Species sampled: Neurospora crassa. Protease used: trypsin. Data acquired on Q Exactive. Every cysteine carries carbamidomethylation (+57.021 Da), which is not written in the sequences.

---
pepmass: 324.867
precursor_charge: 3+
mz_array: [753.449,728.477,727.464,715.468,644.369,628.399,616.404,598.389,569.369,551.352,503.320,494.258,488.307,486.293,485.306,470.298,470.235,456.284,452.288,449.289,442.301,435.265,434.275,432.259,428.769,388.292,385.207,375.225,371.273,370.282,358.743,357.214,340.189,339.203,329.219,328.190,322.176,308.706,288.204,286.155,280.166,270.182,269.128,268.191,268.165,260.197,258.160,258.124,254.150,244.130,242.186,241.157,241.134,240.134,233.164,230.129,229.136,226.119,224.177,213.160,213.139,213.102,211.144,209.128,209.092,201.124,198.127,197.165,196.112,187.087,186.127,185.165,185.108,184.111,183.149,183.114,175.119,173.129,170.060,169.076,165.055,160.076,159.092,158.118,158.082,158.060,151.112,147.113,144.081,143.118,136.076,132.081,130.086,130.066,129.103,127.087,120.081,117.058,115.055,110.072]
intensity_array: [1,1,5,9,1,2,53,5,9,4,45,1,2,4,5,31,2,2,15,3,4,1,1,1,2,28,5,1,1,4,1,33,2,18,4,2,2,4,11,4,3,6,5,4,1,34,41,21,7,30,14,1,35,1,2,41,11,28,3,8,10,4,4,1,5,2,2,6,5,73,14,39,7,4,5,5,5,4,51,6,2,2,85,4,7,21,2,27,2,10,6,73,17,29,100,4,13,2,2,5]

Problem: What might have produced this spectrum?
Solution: AWVLDKLK 0.99

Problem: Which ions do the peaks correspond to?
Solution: 129.10 = y1-H2O | 130.09 = y1-NH3 | 147.11 = y1 | 159.09 = imm W | 230.13 = a2 | 242.19 = y2-H2O | 258.12 = b2 | 260.20 = y2 | 308.71 = y5^2 | 328.19 = int. VLD | 357.21 = int. LDK | 370.28 = y3-H2O | 388.29 = y3 | 456.28 = int. VLDK | 470.30 = int. LDKL | 485.31 = y4-H2O | 486.29 = y4-NH3 | 503.32 = y4 | 598.39 = y5-H2O | 616.40 = y5 | 715.47 = y6